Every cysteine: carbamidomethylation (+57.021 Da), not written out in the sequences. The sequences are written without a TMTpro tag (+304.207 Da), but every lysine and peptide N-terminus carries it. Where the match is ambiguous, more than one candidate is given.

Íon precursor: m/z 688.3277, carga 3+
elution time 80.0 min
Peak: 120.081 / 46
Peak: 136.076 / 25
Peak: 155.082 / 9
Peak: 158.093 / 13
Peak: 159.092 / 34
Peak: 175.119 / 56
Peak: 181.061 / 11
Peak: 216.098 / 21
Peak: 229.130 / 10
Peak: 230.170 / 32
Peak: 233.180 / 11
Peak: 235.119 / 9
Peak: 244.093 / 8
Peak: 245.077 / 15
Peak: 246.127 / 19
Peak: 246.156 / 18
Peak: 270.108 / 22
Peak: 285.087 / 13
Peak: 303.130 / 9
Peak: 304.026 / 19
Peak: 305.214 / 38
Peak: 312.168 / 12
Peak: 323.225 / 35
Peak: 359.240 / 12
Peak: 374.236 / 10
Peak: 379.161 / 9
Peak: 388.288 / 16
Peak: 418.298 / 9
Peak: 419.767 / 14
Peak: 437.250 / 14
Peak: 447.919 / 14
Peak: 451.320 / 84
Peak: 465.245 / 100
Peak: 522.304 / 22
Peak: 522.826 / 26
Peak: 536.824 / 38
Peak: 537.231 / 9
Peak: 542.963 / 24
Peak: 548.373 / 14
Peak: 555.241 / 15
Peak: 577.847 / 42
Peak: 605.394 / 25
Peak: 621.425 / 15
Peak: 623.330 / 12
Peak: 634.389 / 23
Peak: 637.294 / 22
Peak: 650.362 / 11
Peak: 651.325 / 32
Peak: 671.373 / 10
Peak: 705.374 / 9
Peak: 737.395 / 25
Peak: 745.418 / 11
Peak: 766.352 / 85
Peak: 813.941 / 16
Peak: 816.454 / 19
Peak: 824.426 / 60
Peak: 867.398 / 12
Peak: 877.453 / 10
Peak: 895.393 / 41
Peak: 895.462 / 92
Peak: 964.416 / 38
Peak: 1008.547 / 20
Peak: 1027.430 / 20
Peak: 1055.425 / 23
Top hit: CWDECIASSQYLAR
Chance of being right: 99%
Calculated monoisotopic mass: 2061.9573 Da
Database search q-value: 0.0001
Neutral mass: 2061.961 Da
Order not fixed by the main ion series: none
What each peak is: 136.08 immonium Y, 158.09 y1-17, 159.09 immonium W, 175.12 y1, 216.10 internal SQ, 229.13 y2-17, 245.08 internal DE, 246.16 y2, 303.13 internal SSQ, 305.21 whole tag, 359.24 y3, 379.16 internal SQY, 437.25 a1, 465.25 b1, 522.30 y4, 623.33 a2, 650.36 y5, 651.33 b2, 737.40 y6, 766.35 b3, 824.43 y7, 867.40 a4, 877.45 y8-18, 895.39 b4, 895.46 y8, 1008.55 y9, 1027.43 a5, 1055.43 b5

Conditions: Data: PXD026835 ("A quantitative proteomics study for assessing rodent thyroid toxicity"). Sample organism: Rattus norvegicus. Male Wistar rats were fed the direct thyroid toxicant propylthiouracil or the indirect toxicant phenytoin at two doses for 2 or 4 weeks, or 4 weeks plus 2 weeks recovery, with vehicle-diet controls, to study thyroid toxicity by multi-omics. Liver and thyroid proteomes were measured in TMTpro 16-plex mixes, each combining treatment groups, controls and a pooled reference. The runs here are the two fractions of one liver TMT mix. Recorded for this sample: strain: Wistar (RjHan:WI), male; material: liver; fraction: 2. The protease here was trypsin. The peptide ions were fragmented by HCD; the mass spectrometer was Q Exactive HF.